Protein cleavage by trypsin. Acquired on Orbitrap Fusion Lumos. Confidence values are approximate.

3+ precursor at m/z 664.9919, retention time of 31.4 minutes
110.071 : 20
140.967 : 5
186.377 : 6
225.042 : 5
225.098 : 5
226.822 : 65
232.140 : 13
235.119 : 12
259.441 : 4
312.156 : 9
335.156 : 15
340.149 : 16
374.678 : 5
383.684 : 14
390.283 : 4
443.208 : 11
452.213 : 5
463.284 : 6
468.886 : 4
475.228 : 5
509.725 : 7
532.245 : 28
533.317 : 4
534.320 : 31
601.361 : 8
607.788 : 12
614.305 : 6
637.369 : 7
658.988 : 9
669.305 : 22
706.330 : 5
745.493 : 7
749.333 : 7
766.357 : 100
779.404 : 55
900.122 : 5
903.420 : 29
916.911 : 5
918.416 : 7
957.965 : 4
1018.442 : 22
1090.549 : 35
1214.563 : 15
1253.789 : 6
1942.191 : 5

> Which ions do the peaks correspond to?
766.36  y8
779.40  b5
1090.55  b8
534.32  b3
903.42  y9
532.25  y6
669.31  y7
1018.44  y10
110.07  Imm-H
335.16  y7^2+
1214.56  y12
383.68  y8^2+
232.14  y2
607.79  y12^2+
235.12  internal HP
443.21  y9-H2O^2+
312.16  internal PVD
658.99  prec-H2O^3+
509.73  y10^2+
749.33  y8-NH3
463.28  b2
614.31  b9^2+
374.68  y8-H2O^2+
452.21  y9^2+
475.23  y5

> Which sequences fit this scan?
1. [+304.2071]-GTAMNPVDHPHGGGEGR (confidence 99%)

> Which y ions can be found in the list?
y2, y5, y6, y7, y8, y9, y10 and y12.

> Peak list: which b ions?
b2, b3, b5, b8 and b9.

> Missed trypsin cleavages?
None present.

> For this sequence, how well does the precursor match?
Expected m/z 664.9925; deviation -0.9 ppm.